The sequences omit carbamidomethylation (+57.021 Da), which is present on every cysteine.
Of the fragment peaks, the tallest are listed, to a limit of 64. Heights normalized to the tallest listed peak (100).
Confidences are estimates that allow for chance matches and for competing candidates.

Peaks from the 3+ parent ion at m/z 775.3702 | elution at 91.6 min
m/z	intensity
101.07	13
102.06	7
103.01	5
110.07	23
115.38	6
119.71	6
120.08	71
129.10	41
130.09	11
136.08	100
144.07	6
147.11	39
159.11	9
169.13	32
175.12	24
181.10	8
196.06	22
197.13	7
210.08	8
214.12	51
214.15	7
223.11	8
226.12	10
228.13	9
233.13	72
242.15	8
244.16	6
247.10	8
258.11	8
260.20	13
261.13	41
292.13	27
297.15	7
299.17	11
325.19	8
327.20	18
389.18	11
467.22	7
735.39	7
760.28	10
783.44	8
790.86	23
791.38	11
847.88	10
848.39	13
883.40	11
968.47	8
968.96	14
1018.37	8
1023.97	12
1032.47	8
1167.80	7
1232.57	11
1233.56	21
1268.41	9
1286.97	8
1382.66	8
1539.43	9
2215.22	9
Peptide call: M(ox)LQGLANGPQCAHYCFSLLK
ID confidence: 90%
Monoisotopic mass: 2323.0912 Da
Error: -1.0 ppm
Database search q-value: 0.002
Protein: MKIAA0225 protein (Nup205, Q6ZQG1)
Location: 575-594
Taxon: Mus musculus
Stretches of unproven order: M1-L2, G4-L5, G8-L18
Fragment assignments:
101.07	13	immonium Q
102.06	7	unknown
103.01	5	unknown
110.07	23	immonium H
115.38	6	unknown
119.71	6	unknown
120.08	71	immonium F
129.10	41	y1-H2O
130.09	11	y1-NH3
136.08	100	immonium Y
144.07	6	unknown
147.11	39	y1
159.11	9	unknown
169.13	32	unknown
175.12	24	unknown
181.10	8	unknown
196.06	22	unknown
197.13	7	b2-CH4SO
210.08	8	unknown
214.12	51	unknown
214.15	7	int(LQ-CO)
223.11	8	unknown
226.12	10	int(PQ)
228.13	9	unknown
233.13	72	a2
242.15	8	int(LQ)
244.16	6	unknown
247.10	8	unknown
258.11	8	unknown
260.20	13	y2
261.13	41	b2
292.13	27	unknown
297.15	7	unknown
299.17	11	int(LQG)
325.19	8	b3-CH4SO
327.20	18	unknown
389.18	11	b3
467.22	7	unknown
735.39	7	unknown
760.28	10	unknown
783.44	8	unknown
790.86	23	y13^2
791.38	11	unknown
847.88	10	y14^2
848.39	13	unknown
883.40	11	y15^2
968.47	8	y17^2
968.96	14	y17^2 13C
1018.37	8	unknown
1023.97	12	b18-H2O^2
1032.47	8	unknown
1167.80	7	unknown
1232.57	11	unknown
1233.56	21	unknown
1268.41	9	unknown
1286.97	8	unknown
1382.66	8	unknown
1539.43	9	unknown
2215.22	9	unknown

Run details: Material from Mus musculus was analysed. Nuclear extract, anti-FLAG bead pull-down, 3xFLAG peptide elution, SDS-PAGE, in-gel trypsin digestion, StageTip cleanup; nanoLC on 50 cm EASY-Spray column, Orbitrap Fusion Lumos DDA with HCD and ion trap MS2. The sample: strain: E14 embryonic stem cells; material: nuclear extract; genotype: endogenous N-terminal FLAG-HA-tagged Kat6b; treatment: FLAG affinity purification, bait KAT6B; extract: anti-FLAG pull-down eluate, in-gel trypsin digest. The protein sample was treated with trypsin for digestion. Recorded with HCD fragmentation (instrument: Orbitrap Fusion Lumos).